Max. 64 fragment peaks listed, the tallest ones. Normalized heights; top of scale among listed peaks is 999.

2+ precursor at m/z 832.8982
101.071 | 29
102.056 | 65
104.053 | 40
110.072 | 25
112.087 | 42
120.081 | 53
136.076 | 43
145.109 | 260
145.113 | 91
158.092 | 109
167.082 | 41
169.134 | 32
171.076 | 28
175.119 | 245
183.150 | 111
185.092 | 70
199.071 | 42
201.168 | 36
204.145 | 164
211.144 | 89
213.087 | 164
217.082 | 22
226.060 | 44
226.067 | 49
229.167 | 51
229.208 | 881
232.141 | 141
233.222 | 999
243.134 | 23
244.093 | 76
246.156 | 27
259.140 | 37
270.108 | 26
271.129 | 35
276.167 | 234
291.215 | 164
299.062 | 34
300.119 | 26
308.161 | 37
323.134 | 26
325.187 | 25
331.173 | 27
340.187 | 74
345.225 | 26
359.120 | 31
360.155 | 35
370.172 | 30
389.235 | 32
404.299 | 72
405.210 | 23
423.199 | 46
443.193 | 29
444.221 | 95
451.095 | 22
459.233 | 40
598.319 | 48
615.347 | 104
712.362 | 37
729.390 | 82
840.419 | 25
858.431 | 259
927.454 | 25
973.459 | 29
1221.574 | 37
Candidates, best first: {"[+144.1021]-SPDFTN[+0.9840]ENPLETR": 0.99}
PTMs: an iTRAQ 4-plex tag on the N-terminus and deamidation on N6
Monoisotopic mass: 1663.7811 Da
Explained intensity: 38%
Source protein: Sodium/potassium-transporting ATPase subunit alpha-1 (Atp1a1, Q8VDN2)
Residues: 228-240
Measured neutral mass: 1663.782 Da
Order not fixed by the main ion series: P2-D3, F4-T5, P9-L10
What each peak is: 145.109 cleaved tag | 858.431 y7+ | 175.119 y1+ | 276.167 y2+ | 204.145 a1+ | 232.141 b1+ | 158.092 y1-NH3+ | 615.347 y5+ | 444.221 b3+ | 729.390 y6+ | 340.187 int. PLE | 102.056 imm E | 120.081 imm F | 598.319 y5-NH3+ | 112.087 imm R-NH3 | 259.140 y2-NH3+ | 712.362 y6-NH3+ | 1221.574 y10+ | 360.155 int. PDF | 359.120 int. N[+0.9840]EN | 973.459 y8+ | 325.187 int. NPL | 840.419 y7-H2O+ | 405.210 y3+

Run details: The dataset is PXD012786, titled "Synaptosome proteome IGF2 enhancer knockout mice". Species of origin: Mus musculus. The sample: strain: 129S1 background; material: striatal synaptosomes; itraq channels: wild type and Igf2 enhancer knockout striatum pools. The proteins were cleaved with trypsin. The instrument was Q Exactive.